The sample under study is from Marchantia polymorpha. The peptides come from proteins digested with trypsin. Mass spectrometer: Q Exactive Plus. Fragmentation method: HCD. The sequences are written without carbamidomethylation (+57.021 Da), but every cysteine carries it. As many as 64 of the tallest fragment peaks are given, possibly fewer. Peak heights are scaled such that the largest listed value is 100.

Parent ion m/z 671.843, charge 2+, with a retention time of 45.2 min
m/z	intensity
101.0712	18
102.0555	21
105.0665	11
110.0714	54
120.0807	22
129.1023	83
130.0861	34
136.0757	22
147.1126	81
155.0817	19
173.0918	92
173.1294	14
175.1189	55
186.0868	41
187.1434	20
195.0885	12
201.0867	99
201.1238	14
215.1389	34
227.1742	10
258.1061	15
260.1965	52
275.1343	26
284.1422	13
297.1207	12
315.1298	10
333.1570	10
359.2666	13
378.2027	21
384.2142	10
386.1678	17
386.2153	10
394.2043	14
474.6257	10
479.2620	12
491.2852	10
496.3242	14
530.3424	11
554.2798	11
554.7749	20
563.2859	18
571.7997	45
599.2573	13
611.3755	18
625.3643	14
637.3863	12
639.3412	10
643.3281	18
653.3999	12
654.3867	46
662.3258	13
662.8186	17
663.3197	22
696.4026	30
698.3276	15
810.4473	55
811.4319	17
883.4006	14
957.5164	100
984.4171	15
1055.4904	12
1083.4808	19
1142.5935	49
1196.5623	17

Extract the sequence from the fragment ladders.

The precursor has m/z 671.843 and charge 2+, which gives a neutral mass of 1341.671 Da.

y ladder, starting at 19.018 for water plus a proton, read from the C-terminus:
y1 147.1126: +128.0948 = K
y2 260.1965: +113.0839 = L/I
y3 359.2666: +99.0701 = V
y4 496.3242: +137.0576 = H
y5 625.3643: +129.0401 = E
y6 696.4026: +71.0383 = A
y7 810.4473: +114.0447 = N
y8 957.5164: +147.0691 = F
y10 1142.5935: +185.0771 = a gap that fits A + N, or G + Q (order open)
Last y ion to whole peptide (MH+): 200.09 = a gap that fits A + E (order open)

b-ion series, N-terminus onward, starting at 1.007 (a proton):
b2 201.0867: +200.0794 = a gap that fits A + E (order open)
b3 258.1061: +57.0194 = G
b4 386.1678: +128.0617 = Q
b 984.4171: +598.2493 = an unresolved gap
b 1083.4808: +99.0637 = V
b 1196.5623: +113.0815 = L/I
The whole peptide (MH+ - H2O) lies 128.11 above the last b ion, matching K

Result: [200.0794 Da]GQFNAEHVLK, incomplete where a mass is shown. Any L could be I.

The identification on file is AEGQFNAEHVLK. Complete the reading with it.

200.0794 Da is AE, whose residues add up to 200.080.
The whole peptide comes to 1341.668 Da, against 1341.671 measured.

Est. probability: 0.99
Marked peaks: 957.5164 [y8], 201.0867 [b2], 173.0918 [a2], 129.1023 [y1-H2O], 147.1126 [y1], 810.4473 [y7], 110.0714 [imm(H)], 260.1965 [y2], 1142.5935 [y10], 571.7997 [y10 2+], 186.0868 [internal GQ], 130.0861 [y1-NH3], 696.4026 [y6], 663.3197 [precursor-NH3 2+], 120.0807 [imm(F)], 102.0555 [imm(E)], 1083.4808 [b10], 563.2859 [y10-NH3 2+], 101.0712 [imm(Q)], 386.1678 [b4], 1196.5623 [b11], 258.1061 [b3], 984.4171 [b9], 496.3242 [y4], 625.3643 [y5], 359.2666 [y3], 297.1207 [internal EGQ-H2O], 479.2620 [y8 2+], 1055.4904 [a10], 333.1570 [internal GQF], 315.1298 [internal EGQ]